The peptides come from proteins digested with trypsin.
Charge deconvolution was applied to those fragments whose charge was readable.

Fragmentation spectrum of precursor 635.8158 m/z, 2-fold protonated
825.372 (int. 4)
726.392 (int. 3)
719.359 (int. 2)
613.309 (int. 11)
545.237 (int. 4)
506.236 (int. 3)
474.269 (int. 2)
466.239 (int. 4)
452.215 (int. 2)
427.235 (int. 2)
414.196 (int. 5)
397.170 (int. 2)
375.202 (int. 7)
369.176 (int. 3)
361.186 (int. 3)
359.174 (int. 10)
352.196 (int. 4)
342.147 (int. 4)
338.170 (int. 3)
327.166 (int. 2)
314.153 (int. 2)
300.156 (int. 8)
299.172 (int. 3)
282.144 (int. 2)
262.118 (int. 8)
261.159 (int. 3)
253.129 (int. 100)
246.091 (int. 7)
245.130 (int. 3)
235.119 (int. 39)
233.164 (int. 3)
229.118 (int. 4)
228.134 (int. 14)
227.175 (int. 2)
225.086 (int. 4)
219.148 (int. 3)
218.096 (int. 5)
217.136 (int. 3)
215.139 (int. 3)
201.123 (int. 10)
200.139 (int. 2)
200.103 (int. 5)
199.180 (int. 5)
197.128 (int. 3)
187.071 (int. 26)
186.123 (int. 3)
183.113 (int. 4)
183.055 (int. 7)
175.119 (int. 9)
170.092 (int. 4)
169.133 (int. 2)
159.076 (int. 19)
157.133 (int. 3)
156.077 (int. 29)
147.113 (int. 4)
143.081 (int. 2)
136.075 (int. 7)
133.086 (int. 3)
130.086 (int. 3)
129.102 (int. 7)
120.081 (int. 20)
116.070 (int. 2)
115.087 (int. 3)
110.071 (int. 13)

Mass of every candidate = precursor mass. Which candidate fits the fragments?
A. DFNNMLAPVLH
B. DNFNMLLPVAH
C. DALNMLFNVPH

(C)

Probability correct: 99%
Labelled peaks: 110.071 immonium H | 120.081 immonium F | 156.077 y1 | 159.076 a2 | 169.133 internal VP-CO | 187.071 b2 | 197.128 internal VP | 200.139 internal LN-CO | 217.136 internal ML-CO | 218.096 internal NM-CO | 228.134 internal LN | 233.164 internal LF-CO | 235.119 y2-H2O | 245.130 internal ML | 246.091 internal NM | 253.129 y2 | 261.159 internal LF | 262.118 internal FN | 282.144 b3-H2O | 299.172 internal ALN | 300.156 b3 | 352.196 y3 | 359.174 internal LNM | 361.186 internal FNV | 375.202 internal LFN | 397.170 b4-NH3 | 414.196 b4 | 466.239 y4 | 474.269 internal LFNV | 545.237 b5 | 613.309 y5 | 726.392 y6